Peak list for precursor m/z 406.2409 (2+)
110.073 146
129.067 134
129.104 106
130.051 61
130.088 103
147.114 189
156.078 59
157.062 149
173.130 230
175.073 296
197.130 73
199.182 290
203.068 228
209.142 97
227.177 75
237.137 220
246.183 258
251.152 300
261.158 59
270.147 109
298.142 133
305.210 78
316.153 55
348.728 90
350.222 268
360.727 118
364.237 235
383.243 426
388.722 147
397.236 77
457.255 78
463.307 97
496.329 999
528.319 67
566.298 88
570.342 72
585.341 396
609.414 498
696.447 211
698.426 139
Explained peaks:
147.114  y1 +K
246.183  y2 +V
383.243  y3 +H
496.329  y4 +L
609.414  y5 +I
305.210  y5^2+
696.447  y6 +S
348.728  y6^2+
203.068  b2 +N[+0.9840]S
316.153  b3 +I
566.298  b5 +LH
129.104  y1-H2O
130.088  y1-NH3
298.142  b3-H2O
175.073  a2
397.236  precursor-H2O^2+
199.182  IL-CO internal
209.142  HV-CO internal
227.177  IL internal
237.137  HV internal
251.152  LH internal
350.222  LHV internal
364.237  ILH internal
463.307  ILHV internal
110.073  imm(H)
Peptide matches:
- N[+0.9840]SILHVK [very high]
Modifications: deamidation on N1
Molecular formula: C36H62N10O11
Share of listed intensity explained: 75%
Cleavages seen: 6 of 6
Protein: G-protein coupled receptor 161 (GPR161, Q8N6U8)
Location: 446-452
Species: Homo sapiens
Precursor neutral mass: 810.467 Da

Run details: Species sampled: Homo sapiens. Digestion of the proteins employed trypsin. Fragmentation type: HCD.